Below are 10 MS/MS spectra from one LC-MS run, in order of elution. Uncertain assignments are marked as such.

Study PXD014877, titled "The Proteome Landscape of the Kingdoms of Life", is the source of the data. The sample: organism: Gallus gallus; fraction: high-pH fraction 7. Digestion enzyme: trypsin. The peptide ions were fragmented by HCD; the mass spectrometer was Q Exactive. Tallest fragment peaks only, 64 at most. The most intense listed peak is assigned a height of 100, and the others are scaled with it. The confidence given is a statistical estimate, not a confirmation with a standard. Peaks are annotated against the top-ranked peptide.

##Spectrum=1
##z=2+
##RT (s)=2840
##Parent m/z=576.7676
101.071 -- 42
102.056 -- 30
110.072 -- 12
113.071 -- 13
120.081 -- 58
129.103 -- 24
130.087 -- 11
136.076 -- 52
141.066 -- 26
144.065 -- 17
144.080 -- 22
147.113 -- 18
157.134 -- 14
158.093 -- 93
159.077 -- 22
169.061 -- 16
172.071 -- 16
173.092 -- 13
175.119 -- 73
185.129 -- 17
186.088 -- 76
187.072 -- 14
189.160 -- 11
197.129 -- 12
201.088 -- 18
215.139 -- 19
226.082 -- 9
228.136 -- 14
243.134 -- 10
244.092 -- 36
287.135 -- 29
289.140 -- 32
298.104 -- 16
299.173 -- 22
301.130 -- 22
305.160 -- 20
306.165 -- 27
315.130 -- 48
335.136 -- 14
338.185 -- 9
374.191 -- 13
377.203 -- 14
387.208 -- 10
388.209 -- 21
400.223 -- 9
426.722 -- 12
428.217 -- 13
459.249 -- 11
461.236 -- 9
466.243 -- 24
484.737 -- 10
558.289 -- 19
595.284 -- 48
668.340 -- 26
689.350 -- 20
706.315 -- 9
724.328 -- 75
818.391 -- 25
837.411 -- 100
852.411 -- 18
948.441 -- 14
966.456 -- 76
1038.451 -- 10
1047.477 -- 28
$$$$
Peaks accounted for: 175.12 y1 | 338.19 y2 | 466.24 y3 | 595.28 y4 | 724.33 y5 | 837.41 y6 | 966.46 y7 | 186.09 b2 | 315.13 b3 | 428.22 b4 | 289.14 y4-H2O^2 | 706.32 y5-H2O | 948.44 y7-H2O | 169.06 b2-NH3 | 298.10 b3-NH3 | 158.09 a2 | 287.14 a3 | 400.22 a4 | 173.09 AE-CO internal | 201.09 AE internal | 215.14 EL-CO internal | 243.13 EL internal | 101.07 Imm-Q | 102.06 Imm-E | 136.08 Imm-Y
Proposed peptides:
1. NAELEEQYR via the M+1 peak - probable
Explained intensity: 57% | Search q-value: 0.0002 | Protein: Pyridoxine-5'-phosphate oxidase (PNPO, A0A8V0ZXP1) | Observed mass: 1151.521 Da (M+1 peak)

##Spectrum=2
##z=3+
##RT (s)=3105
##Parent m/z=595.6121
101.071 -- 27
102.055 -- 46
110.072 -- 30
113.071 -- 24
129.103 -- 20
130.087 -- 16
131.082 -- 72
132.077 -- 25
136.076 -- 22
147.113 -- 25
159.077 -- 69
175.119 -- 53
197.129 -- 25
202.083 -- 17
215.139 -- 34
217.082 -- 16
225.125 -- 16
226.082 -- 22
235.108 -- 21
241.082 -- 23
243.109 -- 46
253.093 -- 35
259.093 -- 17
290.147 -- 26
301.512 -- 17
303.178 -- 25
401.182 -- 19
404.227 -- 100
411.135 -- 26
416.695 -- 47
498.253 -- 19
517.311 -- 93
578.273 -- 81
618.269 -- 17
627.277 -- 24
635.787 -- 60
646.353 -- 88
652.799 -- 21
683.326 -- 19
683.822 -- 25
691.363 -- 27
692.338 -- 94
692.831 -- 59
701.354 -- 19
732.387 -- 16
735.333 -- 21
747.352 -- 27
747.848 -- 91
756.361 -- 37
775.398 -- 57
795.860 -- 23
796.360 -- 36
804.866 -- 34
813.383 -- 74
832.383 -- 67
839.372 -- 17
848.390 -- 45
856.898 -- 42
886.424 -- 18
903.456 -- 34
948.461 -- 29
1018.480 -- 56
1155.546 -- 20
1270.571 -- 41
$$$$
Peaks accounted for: 175.12 y1 | 303.18 y2 | 404.23 y3 | 517.31 y4 | 646.35 y5 | 775.40 y6 | 903.46 y7 | 1018.48 y8 | 1155.55 y9 | 578.27 y9^2 | 1270.57 y10 | 635.79 y10^2 | 756.36 y12^2 | 813.38 y13^2 | 856.90 y14^2 | 159.08 b2 | 401.18 b4 | 886.42 y7-NH3 | 627.28 y10-NH3^2 | 683.33 y11-H2O^2 | 683.82 y11-NH3^2 | 747.35 y12-H2O^2 | 747.85 y12-NH3^2 | 804.87 y13-NH3^2 | 848.39 y14-NH3^2 | 796.36 b14-H2O^2 | 131.08 a2 | 197.13 LT-H2O internal | 202.08 SN internal | 215.14 LT internal | 241.08 EE-H2O internal | 243.11 NQ internal | 253.09 DH internal | 259.09 EE internal | 101.07 Imm-Q | 102.06 Imm-E | 110.07 Imm-H
Proposed peptides:
1. ASNQIDHDQEELTQR via the M+1 peak - secure
Explained intensity: 69% | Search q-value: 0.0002 | Protein: Utrophin (UTRN, A0A8V0XEV5) | Observed mass: 1783.814 Da (M+1 peak)

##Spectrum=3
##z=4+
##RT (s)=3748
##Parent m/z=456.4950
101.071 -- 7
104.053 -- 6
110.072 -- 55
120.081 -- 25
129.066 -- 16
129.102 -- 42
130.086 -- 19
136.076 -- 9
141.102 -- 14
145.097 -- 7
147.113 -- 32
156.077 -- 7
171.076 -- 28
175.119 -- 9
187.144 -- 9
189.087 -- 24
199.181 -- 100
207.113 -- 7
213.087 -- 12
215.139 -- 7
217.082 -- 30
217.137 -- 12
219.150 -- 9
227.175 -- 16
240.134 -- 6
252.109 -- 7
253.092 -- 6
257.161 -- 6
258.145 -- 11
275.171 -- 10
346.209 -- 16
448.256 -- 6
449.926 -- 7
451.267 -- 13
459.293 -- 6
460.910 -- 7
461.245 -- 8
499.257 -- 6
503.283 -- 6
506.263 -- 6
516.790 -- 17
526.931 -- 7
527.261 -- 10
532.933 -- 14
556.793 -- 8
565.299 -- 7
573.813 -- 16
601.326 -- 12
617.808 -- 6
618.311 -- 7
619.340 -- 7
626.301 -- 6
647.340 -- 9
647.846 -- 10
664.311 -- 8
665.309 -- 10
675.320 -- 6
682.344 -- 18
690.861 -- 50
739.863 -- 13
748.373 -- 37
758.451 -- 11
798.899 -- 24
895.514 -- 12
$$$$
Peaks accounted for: 147.11 y1 | 275.17 y2 | 346.21 y3 | 459.29 y4 | 758.45 y6 | 895.51 y7 | 448.26 y7^2 | 516.79 y8^2 | 573.81 y9^2 | 647.34 y10^2 | 690.86 y11^2 | 460.91 y11^3 | 748.37 y12^2 | 499.26 y12^3 | 798.90 y13^2 | 532.93 y13^3 | 227.18 b2 | 129.10 y1-H2O | 130.09 y1-NH3 | 257.16 y2-H2O | 258.15 y2-NH3 | 565.30 y9-NH3^2 | 682.34 y11-NH3^2 | 739.86 y12-NH3^2 | 199.18 a2 | 187.14 IT-CO internal | 189.09 TD-CO internal | 215.14 IT internal | 217.08 TD internal | 252.11 NH internal | 101.07 Imm-Q | 110.07 Imm-H | 120.08 Imm-F | 461.25 y11^3 M+1 | 647.85 y10^2 M+1
Proposed peptides:
1. LITDSFNHHNK(cam)LAQK - favoured
Observed mass: 1821.951 Da

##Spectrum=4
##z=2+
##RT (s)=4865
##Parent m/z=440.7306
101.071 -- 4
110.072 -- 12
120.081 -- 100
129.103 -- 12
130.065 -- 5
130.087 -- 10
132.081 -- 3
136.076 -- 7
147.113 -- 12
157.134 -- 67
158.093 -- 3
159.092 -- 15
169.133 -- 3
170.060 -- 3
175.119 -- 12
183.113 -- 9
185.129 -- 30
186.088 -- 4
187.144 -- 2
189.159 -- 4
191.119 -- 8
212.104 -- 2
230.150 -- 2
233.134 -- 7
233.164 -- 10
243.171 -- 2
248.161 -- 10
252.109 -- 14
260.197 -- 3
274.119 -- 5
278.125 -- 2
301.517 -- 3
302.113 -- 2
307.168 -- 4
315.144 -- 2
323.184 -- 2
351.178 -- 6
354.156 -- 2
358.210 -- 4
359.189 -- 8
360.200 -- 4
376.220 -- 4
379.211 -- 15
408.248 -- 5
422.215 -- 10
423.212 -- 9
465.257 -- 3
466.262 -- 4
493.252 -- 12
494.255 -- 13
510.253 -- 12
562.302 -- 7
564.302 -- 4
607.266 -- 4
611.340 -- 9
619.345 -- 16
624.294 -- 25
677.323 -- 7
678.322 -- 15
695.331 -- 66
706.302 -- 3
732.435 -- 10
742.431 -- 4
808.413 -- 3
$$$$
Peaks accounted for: 175.12 y1 | 379.21 y3 | 510.25 y4 | 624.29 y5 | 695.33 y6 | 808.41 y7 | 185.13 b2 | 158.09 y1-NH3 | 607.27 y5-NH3 | 157.13 a2 | 186.09 AN internal | 120.08 Imm-F
Proposed peptides:
1. ALANMGFR via the M+1 peak - secure
Explained intensity: 50% | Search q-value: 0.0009 | Protein: Sorcin (SRI, A0A8V0XPG3) | Observed mass: 879.447 Da (M+1 peak)

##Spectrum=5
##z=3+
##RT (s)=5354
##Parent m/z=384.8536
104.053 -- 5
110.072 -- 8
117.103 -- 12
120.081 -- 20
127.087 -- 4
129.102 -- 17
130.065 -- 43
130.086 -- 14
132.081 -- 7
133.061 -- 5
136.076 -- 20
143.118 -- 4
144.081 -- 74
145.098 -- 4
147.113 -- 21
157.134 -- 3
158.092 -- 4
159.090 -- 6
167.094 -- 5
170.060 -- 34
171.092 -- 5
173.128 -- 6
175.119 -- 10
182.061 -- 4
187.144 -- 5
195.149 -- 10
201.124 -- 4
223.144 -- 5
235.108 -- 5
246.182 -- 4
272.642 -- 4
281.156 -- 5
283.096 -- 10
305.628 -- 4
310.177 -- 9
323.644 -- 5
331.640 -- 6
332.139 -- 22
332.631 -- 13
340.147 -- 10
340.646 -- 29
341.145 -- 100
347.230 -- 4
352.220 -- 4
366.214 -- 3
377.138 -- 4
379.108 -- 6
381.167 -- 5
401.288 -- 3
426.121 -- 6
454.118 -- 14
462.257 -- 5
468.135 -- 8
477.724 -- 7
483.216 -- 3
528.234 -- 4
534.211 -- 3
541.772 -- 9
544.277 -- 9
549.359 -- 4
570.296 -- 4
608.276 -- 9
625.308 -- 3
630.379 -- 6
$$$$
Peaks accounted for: 147.11 y1 | 246.18 y2 | 347.23 y3 | 462.26 y4 | 381.17 b2 | 528.23 b3 | 129.10 y1-H2O | 130.09 y1-NH3 | 110.07 Imm-H | 120.08 Imm-F | 136.08 Imm-Y | 159.09 Imm-W
Proposed peptides:
1. WH(cam)FYDTVK - uncertain
2. (cam)-WHFYDTVK - outside chance
Too few site-determining ions to place the modification firmly.
Observed mass: 1151.539 Da

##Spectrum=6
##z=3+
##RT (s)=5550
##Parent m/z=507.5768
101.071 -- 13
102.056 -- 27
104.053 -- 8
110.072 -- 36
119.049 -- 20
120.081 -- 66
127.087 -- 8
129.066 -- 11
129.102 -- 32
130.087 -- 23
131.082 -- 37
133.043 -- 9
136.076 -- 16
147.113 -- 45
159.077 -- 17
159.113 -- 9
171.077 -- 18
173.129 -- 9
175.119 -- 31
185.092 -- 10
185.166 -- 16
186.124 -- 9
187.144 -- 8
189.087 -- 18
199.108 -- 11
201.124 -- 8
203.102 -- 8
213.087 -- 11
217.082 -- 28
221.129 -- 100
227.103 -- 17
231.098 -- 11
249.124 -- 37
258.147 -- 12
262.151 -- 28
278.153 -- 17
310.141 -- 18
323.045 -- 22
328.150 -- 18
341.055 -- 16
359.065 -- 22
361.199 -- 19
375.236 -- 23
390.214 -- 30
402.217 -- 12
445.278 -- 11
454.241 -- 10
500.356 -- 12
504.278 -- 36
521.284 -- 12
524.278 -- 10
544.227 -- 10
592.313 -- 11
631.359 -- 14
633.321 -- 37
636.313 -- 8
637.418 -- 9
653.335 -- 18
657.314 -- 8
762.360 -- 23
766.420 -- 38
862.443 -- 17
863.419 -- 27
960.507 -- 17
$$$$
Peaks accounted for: 175.12 y1 | 262.15 y2 | 375.24 y3 | 504.28 y4 | 633.32 y5 | 762.36 y6 | 863.42 y7 | 217.08 b2 | 544.23 b5 | 657.31 b6 | 189.09 a2 | 310.14 PET-H2O internal | 328.15 PET internal | 102.06 Imm-E
Proposed peptides:
1. TDPETLTEEEISR via the M+1 peak - secure
Explained intensity: 26% | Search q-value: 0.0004 | Protein: Monofunctional C1-tetrahydrofolate synthase, mitochondrial (MTHFD1L, A0A8V0XSP4) | Observed mass: 1519.709 Da (M+1 peak)

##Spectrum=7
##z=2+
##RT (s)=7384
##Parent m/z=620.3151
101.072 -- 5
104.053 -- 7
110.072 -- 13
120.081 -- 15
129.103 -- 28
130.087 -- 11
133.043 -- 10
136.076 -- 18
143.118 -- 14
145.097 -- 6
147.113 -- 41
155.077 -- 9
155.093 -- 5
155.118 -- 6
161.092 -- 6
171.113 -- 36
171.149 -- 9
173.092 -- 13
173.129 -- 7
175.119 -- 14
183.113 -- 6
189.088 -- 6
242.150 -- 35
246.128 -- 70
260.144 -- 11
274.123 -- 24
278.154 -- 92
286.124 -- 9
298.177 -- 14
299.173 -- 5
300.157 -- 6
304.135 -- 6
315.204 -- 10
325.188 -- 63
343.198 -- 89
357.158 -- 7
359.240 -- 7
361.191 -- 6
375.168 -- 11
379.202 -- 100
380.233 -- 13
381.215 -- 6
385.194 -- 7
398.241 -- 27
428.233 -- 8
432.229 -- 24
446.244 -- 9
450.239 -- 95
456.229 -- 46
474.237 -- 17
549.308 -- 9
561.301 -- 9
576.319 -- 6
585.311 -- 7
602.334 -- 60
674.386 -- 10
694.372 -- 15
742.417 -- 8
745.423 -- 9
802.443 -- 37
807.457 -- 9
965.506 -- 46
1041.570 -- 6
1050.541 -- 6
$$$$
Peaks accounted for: 175.12 y1 | 359.24 y3 | 561.30 y5 | 674.39 y6 | 745.42 y7 | 802.44 y8 | 965.51 y9 | 274.12 b2 | 133.04 a1 | 246.13 a2 | 136.08 Imm-Y
Proposed peptides:
1. C(cam)LYGALSDAIR via the M+1 peak - probable
Explained intensity: 19% | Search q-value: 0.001 | Observed mass: 1238.616 Da (M+1 peak)

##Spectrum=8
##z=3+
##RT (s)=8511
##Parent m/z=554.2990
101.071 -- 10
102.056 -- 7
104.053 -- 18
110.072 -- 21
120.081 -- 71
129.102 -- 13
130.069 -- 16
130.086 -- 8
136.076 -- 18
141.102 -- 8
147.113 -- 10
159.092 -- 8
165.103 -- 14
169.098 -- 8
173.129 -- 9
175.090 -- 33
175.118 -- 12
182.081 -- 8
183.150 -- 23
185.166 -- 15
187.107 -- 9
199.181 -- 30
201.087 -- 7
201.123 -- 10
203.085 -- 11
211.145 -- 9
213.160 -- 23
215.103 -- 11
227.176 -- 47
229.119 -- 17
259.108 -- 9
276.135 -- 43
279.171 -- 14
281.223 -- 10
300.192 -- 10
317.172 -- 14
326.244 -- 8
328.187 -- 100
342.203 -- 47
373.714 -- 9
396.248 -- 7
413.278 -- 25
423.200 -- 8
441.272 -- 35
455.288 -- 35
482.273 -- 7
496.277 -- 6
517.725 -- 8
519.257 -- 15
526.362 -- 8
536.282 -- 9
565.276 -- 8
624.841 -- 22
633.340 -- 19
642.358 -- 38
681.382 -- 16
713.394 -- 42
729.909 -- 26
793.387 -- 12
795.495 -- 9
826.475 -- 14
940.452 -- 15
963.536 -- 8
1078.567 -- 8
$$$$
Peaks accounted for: 175.12 y1 | 642.36 y5 | 713.39 y6 | 826.48 y7 | 963.54 y8 | 482.27 y8^2 | 1078.57 y9 | 624.84 y11^2 | 681.38 y12^2 | 729.91 y13^2 | 203.09 b2 | 175.09 a2 | 423.20 GIDH internal | 496.28 PLGID internal | 633.34 PLGIDH internal | 104.05 Imm-M | 110.07 Imm-H
Proposed peptides:
1. MAPLGIDHIAPNIE(me)R - probable
Explained intensity: 26% | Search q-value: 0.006 | Protein: Heterogeneous nuclear ribonucleoprotein M (HNRNPM, A0A8V1AIA0) | Observed mass: 1659.875 Da

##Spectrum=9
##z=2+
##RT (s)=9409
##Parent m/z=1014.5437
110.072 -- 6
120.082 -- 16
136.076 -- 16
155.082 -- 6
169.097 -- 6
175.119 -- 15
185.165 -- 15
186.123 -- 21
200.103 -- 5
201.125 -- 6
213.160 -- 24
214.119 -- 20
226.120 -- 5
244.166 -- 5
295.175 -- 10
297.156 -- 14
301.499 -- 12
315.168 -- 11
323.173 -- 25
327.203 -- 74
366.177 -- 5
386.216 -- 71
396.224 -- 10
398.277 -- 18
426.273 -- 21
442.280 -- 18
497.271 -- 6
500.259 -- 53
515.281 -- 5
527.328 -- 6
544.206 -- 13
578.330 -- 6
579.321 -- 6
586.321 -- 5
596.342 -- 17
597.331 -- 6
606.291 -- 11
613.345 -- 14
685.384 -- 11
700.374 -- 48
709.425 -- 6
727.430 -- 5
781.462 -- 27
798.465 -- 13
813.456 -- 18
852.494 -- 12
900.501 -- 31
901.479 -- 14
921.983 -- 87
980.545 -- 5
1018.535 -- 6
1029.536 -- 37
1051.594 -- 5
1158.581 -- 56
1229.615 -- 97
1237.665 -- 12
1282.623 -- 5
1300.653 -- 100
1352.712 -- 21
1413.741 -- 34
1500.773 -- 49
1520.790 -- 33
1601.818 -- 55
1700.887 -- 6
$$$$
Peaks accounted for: 175.12 y1 | 386.22 y3 | 500.26 y4 | 613.35 y5 | 700.37 y6 | 813.46 y7 | 900.50 y8 | 1029.54 y9 | 1158.58 y10 | 1229.62 y11 | 1300.65 y12 | 1413.74 y13 | 1500.77 y14 | 1601.82 y15 | 1700.89 y16 | 213.16 b2 | 327.20 b3 | 426.27 b4 | 527.33 b5 | 727.43 b7 | 798.47 b8 | 596.34 b6-H2O | 597.33 b6-NH3 | 709.43 b7-H2O | 852.49 b9-NH3 | 980.55 b10-H2O | 185.17 a2 | 398.28 a4 | 186.12 VN-CO internal | 201.13 VT internal | 214.12 VN internal | 297.16 NVT-H2O internal | 315.17 NVT internal
Proposed peptides:
1. IVNVTSLAAEESLSLNPNR via the M+1 peak - secure
Explained intensity: 70% | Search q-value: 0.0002 | Protein: MAX gene-associated protein (MGA, A0A8V0ZDP0) | Observed mass: 2027.073 Da (M+1 peak)

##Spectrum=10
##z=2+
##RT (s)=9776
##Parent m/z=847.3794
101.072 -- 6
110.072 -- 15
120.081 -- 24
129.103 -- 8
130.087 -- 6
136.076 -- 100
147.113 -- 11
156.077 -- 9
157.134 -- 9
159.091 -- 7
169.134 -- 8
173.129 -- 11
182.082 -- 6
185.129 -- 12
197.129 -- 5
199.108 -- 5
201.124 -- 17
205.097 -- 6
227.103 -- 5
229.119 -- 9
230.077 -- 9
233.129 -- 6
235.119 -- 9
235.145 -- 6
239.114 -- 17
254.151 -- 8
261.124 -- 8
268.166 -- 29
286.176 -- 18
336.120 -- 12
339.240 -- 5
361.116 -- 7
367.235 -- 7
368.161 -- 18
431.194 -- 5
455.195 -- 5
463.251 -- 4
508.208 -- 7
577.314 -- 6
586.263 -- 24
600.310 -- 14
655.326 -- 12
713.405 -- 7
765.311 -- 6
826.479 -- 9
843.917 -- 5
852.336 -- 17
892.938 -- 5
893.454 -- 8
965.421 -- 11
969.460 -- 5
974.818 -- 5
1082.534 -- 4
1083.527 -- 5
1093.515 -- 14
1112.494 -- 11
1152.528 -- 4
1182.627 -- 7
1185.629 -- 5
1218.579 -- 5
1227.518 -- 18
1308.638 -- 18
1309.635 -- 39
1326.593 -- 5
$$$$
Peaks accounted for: 147.11 y1 | 508.21 y4 | 765.31 y6 | 852.34 y7 | 965.42 y8 | 1112.49 y9 | 1227.52 y10 | 1326.59 y11 | 205.10 b2 | 368.16 b3 | 129.10 y1-H2O | 130.09 y1-NH3 | 120.08 Imm-F | 136.08 Imm-Y
Proposed peptides:
1. FGYVDFLSAE(cam)DMDK - outside chance
Observed mass: 1692.744 Da